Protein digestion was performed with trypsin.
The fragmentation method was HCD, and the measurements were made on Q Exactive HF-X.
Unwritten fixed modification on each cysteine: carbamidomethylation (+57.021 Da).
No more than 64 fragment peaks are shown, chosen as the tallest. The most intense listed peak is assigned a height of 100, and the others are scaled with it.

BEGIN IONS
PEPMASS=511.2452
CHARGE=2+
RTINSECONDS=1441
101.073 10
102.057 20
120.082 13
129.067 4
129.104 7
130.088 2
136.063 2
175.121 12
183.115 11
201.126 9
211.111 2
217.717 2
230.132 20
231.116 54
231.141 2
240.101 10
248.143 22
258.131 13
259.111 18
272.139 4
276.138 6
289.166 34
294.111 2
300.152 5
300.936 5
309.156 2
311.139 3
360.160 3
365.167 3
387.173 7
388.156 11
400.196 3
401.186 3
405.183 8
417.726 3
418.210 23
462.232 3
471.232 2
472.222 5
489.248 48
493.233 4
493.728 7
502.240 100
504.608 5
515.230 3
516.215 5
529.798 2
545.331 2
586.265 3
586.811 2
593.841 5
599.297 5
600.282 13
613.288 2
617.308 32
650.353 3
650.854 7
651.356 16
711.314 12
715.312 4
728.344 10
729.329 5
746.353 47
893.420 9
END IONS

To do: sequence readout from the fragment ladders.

Precursor: m/z 511.2452; charge: 2+; neutral mass: 1020.476 Da.

y ions: C-terminus first, starting mass water plus a proton (19.018):
y1 175.121: +156.103 = R
y2 289.166: +114.045 = N
y3 418.210: +129.044 = E
y4 489.248: +71.038 = A
y5 617.308: +128.060 = Q
y6 746.353: +129.045 = E
y7 893.420: +147.067 = F
Gap between the last y ion and the whole peptide (MH+): 128.06 = Q

b ions read from the N-terminal end; the starting point is a proton (1.007):
b2 276.138: +275.131 = a gap that may be F + Q, or K + M(+15.99) (this step gives no order)
b3 405.183: +129.045 = E

Peptide matched to the spectrum: QFEQAENR, computed mass 1020.462 Da.

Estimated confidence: confident
Peak annotations:
mz,ion
101.073,a1
102.057,imm(E)
120.082,imm(F)
175.121,y1
248.143,a2
258.131,b2-H2O
259.111,b2-NH3
272.139,y2-NH3
276.138,b2
289.166,y2
300.152,y5-H2O 2+
309.156,y5 2+
365.167,y6-NH3 2+
387.173,b3-H2O
388.156,b3-NH3
400.196,y3-H2O
401.186,y3-NH3
405.183,b3
418.210,y3
471.232,y4-H2O
472.222,y4-NH3
489.248,y4
502.240,prec-H2O 2+
515.230,b4-H2O
516.215,b4-NH3
586.265,b5-H2O
599.297,y5-H2O
600.282,y5-NH3
617.308,y5
715.312,b6-H2O
728.344,y6-H2O
729.329,y6-NH3
746.353,y6
893.420,y7